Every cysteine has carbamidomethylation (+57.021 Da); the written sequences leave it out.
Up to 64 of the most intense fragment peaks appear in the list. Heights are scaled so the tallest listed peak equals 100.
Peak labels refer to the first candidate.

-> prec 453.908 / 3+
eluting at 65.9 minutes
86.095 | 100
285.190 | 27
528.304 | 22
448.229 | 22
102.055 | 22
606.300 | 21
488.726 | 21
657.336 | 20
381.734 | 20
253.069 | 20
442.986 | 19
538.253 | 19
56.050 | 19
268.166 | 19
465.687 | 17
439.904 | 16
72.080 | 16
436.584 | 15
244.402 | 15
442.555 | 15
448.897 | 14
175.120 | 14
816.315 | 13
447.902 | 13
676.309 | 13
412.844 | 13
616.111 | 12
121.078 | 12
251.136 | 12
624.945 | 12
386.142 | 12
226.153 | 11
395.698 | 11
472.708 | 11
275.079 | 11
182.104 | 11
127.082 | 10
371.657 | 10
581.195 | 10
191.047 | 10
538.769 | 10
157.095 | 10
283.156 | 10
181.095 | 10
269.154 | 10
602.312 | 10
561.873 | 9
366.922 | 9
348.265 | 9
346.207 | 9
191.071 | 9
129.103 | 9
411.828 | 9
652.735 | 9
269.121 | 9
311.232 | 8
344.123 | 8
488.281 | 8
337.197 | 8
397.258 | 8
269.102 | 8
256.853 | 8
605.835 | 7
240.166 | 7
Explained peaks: 86.095 = immonium L/I; 285.190 = b2; 528.304 = y4; 448.229 = prec-NH3+++; 102.055 = immonium E; 488.726 = y8++; 657.336 = y5; 538.253 = y9++; 268.166 = b2-NH3; 72.080 = immonium V; 447.902 = prec-H2O+++; 129.103 = y1-H2O; 397.258 = y3
Best candidate: LK(carb)VGDFEMHLK - toss-up, 50%; (carb)-LKVGDFEMHLK - long shot, 35%
From protein: Lipoyl-binding domain-containing protein (L484_012276, W9QJ96)
Location: 118-128
Neutral mass: 1358.702 Da

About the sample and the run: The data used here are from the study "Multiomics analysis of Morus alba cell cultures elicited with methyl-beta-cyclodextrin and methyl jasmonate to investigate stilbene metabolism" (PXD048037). The sample was sourced from Morus alba. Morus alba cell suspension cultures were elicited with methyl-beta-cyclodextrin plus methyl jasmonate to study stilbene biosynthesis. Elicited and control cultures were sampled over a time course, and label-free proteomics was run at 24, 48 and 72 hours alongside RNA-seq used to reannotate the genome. Recorded for this sample: material: suspension culture cells; extract: total protein, phenol extraction, tryptic digest. Proteins were cut into peptides with trypsin. Recorded with CID fragmentation (instrument: 6550 iFunnel Q-TOF LC/MS).